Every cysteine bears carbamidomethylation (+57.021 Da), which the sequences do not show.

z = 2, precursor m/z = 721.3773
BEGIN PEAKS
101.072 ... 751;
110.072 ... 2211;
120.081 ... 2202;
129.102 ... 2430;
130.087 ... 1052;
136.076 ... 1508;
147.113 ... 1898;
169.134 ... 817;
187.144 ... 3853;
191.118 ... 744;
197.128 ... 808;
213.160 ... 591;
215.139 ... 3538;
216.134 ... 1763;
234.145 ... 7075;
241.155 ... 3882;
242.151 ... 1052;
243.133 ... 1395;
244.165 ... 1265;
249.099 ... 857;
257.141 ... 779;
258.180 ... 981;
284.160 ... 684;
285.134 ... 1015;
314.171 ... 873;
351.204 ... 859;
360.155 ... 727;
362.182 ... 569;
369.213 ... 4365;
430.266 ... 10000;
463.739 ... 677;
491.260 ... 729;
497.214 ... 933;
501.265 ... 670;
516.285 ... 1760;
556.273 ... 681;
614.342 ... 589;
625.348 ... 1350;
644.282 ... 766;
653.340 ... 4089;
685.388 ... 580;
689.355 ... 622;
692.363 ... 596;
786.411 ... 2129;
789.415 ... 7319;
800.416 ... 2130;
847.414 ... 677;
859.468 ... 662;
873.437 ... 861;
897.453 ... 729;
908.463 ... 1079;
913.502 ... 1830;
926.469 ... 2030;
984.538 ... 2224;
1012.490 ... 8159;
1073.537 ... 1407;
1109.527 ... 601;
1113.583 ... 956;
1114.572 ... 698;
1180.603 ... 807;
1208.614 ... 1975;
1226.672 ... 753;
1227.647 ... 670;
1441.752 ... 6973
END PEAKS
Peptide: (fo)-VLQFHPFDPVSK
Chance of being right: 85%
Other contenders: none found
PTMs: formylation on the N-terminus; Elemental formula: C69H100N16O18; Monoisotopic mass: 1440.7402 Da; Precursor error: -0.1 ppm; Intensity explained: 71%; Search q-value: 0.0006; Source protein: Plasma membrane ATPase (SMACR_02399, A0A8S8ZI81); Residues: 447-458; Observed mass: 1440.740 Da; Stretches of unproven order: V1-L2, P9-V10
Annotation:
mz,ion
430.266,y4
1012.490,b8
789.415,y7
234.145,y2
1441.752,p
369.213,b3
653.340,b5
241.155,b2
129.102,y1-H2O
110.072,Imm-H
120.081,Imm-F
926.469,y8
1208.614,b10
147.113,y1
216.134,y2-H2O
516.285,b4
1073.537,y9
625.348,a5
908.463,y8-H2O
242.151,internal LQ
130.087,y1-NH3
285.134,internal FH
497.214,internal HPFD
351.204,b3-H2O
169.134,internal PV-CO
197.128,internal PV
257.141,internal FH-CO
101.072,Imm-Q
897.453,b7
360.155,internal PFD
284.160,internal PVS
556.273,internal PFDPV
463.739,y8^2
692.363,y6
213.160,a2

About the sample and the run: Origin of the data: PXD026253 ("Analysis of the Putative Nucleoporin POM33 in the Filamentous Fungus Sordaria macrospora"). The sample comes from Sordaria macrospora. Recorded for this sample: material: mycelium; medium: biomalt maize medium (BMM), liquid; time: 3 days growth; extract: anti-TagRFP-T pulldown, in-gel tryptic digest. Enzyme: trypsin. Instrument | Q Exactive HF. Fragments with a clear isotope pattern were recalculated as singly charged ions.